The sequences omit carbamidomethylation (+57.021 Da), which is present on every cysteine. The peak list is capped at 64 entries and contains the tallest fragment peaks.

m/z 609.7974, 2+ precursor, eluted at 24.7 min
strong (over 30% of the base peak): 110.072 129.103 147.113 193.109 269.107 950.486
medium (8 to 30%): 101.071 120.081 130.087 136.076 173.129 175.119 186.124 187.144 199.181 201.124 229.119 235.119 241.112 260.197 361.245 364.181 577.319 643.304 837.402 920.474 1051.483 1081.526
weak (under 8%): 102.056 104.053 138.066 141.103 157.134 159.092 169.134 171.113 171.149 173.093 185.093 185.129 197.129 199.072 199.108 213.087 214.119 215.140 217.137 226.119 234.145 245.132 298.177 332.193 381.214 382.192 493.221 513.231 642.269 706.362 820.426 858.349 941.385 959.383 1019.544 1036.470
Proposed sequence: HMLMESETLK (confidence 0.99)
Chemical formula: C51H87N13O17S2 | Theoretical neutral mass: 1217.5784 Da | Error: +1.5 ppm | Explained intensity: 56% | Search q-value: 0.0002
Fragment assignments:
147.113 y1
260.197 y2
361.245 y3
577.319 y5
706.362 y6
837.402 y7
950.486 y8
1081.526 y9
269.107 b2
382.192 b3
513.231 b4
642.269 b5
858.349 b7
129.103 y1-H2O
130.087 y1-NH3
364.181 b3-H2O
941.385 b8-H2O
241.112 a2
187.144 int. TL-CO
197.129 int. TL-H2O
215.140 int. TL
217.137 int. ML-CO
245.132 int. ML
102.056 imm(E)
104.053 imm(M)
110.072 imm(H)

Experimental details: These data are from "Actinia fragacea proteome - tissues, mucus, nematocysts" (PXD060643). Organism of origin: Actinia fragacea. Experimental condition: extract: SDT buffer protein extract, trypsin digest. The digest was prepared with trypsin. Acquired on Q Exactive HF with HCD.